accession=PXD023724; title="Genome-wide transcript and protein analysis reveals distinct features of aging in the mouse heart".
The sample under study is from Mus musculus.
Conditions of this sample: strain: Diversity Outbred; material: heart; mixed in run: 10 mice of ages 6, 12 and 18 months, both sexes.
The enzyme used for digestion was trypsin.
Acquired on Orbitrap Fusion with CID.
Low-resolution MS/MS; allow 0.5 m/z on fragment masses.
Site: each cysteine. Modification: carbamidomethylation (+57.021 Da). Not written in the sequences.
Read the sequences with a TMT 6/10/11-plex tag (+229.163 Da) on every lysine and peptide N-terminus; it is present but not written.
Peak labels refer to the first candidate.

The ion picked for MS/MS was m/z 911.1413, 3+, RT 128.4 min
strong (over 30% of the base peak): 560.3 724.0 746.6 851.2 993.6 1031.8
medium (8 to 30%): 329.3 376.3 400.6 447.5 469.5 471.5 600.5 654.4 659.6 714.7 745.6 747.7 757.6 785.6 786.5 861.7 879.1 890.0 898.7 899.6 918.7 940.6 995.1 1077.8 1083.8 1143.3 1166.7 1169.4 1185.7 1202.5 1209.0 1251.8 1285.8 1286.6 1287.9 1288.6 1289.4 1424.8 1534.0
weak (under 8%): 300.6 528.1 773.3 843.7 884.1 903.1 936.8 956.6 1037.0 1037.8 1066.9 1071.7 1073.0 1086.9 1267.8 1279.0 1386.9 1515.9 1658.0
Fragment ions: 329.3 b(1), 376.3 y(1), 447.5 y(2), 471.5 b(3), 600.5 b(4), 654.4 b(11)^2, 659.6 y(4), 714.7 b(5), 746.6 y(5), 747.7 y(5) M+1, 757.6 a(6), 785.6 b(6), 843.7 y(6)-H2O, 851.2 b(14)^2, 861.7 y(6), 898.7 b(7), 899.6 b(7) M+1, 918.7 y(7), 993.6 b(17)^2, 1031.8 y(8), 1037.0 b(18)^2, 1077.8 b(19)-H2O^2, 1083.8 b(9), 1086.9 b(19)^2, 1143.3 b(20)^2, 1166.7 y(20)^2, 1202.5 y(21)^2
Proposed sequence: VAAENAIGQSDYTEIGDSVLAK plus a sodium ion in place of a proton (+21.982 Da), site not determined
Probability: 0.90
Close rivals: none
From protein: Titin (Ttn, A2ASS6)